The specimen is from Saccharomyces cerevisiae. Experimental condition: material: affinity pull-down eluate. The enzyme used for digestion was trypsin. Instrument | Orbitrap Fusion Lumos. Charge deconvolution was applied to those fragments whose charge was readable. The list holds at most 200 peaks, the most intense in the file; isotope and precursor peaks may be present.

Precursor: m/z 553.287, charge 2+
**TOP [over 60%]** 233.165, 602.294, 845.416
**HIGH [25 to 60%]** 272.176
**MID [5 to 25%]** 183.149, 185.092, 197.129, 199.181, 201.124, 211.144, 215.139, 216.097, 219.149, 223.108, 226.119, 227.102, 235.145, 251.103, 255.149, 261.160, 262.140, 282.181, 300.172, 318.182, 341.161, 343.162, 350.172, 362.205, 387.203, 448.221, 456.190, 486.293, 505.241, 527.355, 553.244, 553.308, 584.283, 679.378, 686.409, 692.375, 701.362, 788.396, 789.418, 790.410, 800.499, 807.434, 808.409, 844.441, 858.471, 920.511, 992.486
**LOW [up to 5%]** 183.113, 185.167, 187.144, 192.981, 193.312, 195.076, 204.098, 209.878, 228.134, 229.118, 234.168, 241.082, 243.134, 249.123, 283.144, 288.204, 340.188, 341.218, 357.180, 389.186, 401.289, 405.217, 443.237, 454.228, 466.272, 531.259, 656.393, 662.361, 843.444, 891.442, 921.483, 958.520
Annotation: 262.140 -> y2 +DK; 448.221 -> y3 +W; 505.241 -> y4 +G; 602.294 -> y5 +P; 701.362 -> y6 +V; 788.396 -> y7 +S; 845.416 -> y8 +G; 992.486 -> y9 +F; 261.160 -> b2 +LF; 318.182 -> b3 +G; 405.217 -> b4 +S; 844.441 -> b8; 584.283 -> y5-H2O; 300.172 -> b3-H2O; 387.203 -> b4-H2O; 233.165 -> a2; 197.129 -> int(VP); 341.161 -> int(PGW); 456.190 -> int(PGWD); 234.168 -> a2 M+1
ID: LFGSVPGWDK - 99%
Backbone bonds with an ion: 8 of 9; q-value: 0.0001; Protein: Diphosphomevalonate decarboxylase (MVD1, P32377); Residues: 326-335; Species: Saccharomyces cerevisiae; Observed mass: 1104.559 Da; Stretches of unproven order: D9-K10